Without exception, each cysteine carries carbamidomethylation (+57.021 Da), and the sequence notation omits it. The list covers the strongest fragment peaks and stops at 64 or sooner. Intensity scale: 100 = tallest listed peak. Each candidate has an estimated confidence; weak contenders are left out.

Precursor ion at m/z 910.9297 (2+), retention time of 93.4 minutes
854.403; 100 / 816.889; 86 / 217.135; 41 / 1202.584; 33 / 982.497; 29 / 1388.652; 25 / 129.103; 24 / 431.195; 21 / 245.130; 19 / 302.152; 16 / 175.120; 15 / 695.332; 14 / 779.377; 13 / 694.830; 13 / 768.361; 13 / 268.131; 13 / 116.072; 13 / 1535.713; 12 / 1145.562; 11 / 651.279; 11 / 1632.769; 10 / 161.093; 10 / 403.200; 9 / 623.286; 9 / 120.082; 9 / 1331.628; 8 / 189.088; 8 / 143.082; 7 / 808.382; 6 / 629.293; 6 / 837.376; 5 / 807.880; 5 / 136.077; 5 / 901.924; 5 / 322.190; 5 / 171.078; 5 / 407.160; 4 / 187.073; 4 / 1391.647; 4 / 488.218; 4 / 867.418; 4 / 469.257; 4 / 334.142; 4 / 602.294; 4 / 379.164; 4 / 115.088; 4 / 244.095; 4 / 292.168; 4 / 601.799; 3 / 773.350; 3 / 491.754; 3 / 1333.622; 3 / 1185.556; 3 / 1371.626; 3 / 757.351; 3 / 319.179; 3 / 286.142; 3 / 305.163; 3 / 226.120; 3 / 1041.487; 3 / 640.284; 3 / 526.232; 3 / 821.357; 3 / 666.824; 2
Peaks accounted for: 854.403 (y6); 816.889 (y13^2); 217.135 (PF-CO internal); 1202.584 (y9); 982.497 (y7); 1388.652 (y11); 431.195 (PFGE internal); 245.130 (PF internal); 302.152 (PFG internal); 175.120 (y1); 695.332 (y11^2 iso1); 694.830 (y11^2); 768.361 (y12^2); 268.131 (b3-H2O); 1535.713 (y12); 1145.562 (y8); 651.279 (PFGEGY internal); 1632.769 (y13); 161.093 (a2); 403.200 (TPFG internal); 120.082 (Imm-F); 1331.628 (y10); 189.088 (b2); 808.382 (y13-NH3^2); 629.293 (y4); 837.376 (y6-NH3); 807.880 (y13-H2O^2); 136.077 (Imm-Y); 901.924 (prec-H2O^2); 322.190 (y2); 171.078 (b2-H2O); 407.160 (GEGY internal); 187.073 (GE internal); 488.218 (PFGEG internal); 867.418 (y14^2); 469.257 (y3); 334.142 (FGE internal); 244.095 (GEG internal); 292.168 (YK internal); 601.799 (y9^2); 491.754 (y7^2); 1185.556 (y9-NH3); 1371.626 (y11-NH3); 757.351 (y5); 286.142 (b3); 305.163 (y2-NH3); 226.120 (PQ internal); 821.357 (b8-H2O)
Top candidate: STPFGEGYKPQCFFR [0.99]
Modifications: only the fixed ones | Molecular formula: C84H117N21O23S | Mass error: +5.3 ppm | Intensity explained: 86% | Bonds covered: 14 of 14 | Taxon: Candida albicans | Order taken from the database: none

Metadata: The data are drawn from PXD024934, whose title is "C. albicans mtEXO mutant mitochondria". organism=Candida albicans. The sample: material: isolated mitochondria; extract: FASP trypsin digest. Proteins were digested with trypsin. Acquisition details: instrument LTQ Orbitrap Elite, fragmentation HCD.